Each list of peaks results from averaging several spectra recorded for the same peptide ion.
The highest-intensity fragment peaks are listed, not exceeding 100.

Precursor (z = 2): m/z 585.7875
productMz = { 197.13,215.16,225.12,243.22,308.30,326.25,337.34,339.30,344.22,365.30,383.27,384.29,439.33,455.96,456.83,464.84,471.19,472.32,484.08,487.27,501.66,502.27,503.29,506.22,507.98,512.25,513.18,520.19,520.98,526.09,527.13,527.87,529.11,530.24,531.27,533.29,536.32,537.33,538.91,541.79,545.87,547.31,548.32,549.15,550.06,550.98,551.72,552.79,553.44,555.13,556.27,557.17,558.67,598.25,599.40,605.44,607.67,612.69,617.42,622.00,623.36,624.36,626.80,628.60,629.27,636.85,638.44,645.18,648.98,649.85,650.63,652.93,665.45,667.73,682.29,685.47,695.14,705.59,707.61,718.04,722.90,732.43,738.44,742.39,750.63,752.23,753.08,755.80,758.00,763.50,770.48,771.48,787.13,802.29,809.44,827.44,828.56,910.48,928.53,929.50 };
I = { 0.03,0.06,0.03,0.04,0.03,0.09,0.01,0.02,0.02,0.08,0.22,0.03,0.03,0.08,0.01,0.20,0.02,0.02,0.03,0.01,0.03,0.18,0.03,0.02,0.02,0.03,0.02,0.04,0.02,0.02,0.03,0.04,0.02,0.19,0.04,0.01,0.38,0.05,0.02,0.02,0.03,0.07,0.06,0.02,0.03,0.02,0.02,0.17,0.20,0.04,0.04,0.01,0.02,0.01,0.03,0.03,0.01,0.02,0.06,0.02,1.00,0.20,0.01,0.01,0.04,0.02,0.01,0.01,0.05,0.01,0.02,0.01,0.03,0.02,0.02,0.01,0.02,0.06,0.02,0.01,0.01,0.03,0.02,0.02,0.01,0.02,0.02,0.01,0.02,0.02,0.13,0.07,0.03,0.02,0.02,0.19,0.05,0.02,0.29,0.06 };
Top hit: EITGFSPYEK 0.99
Modified residues: none
Molecular formula: C54H79N11O18
Monoisotopic mass: 1169.5605 Da
Explained intensity: 61%
Order not shown by the fragments: E1-I2, Y8-K10
Annotation: 215.16 (a2); 225.12 (b2-H2O); 243.22 (b2); 326.25 (b3-H2O); 383.27 (b4-H2O); 384.29 (b4-H2O isotope); 439.33 (y3); 464.84 (y8++); 530.24 (b5-H2O); 531.27 (b5-H2O isotope); 536.32 (y4); 537.33 (y4 isotope); 548.32 (b5); 549.15 (b5 isotope); 617.42 (b6-H2O); 623.36 (y5); 624.36 (y5 isotope); 732.43 (b7); 770.48 (y6); 771.48 (y6 isotope); 809.44 (y7-H2O); 827.44 (y7); 828.56 (y7 isotope); 928.53 (y8); 929.50 (y8 isotope)

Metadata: Sample species: Plasmodium falciparum. Peptides were fragmented with CID. Fragment tolerance: 0.5 m/z.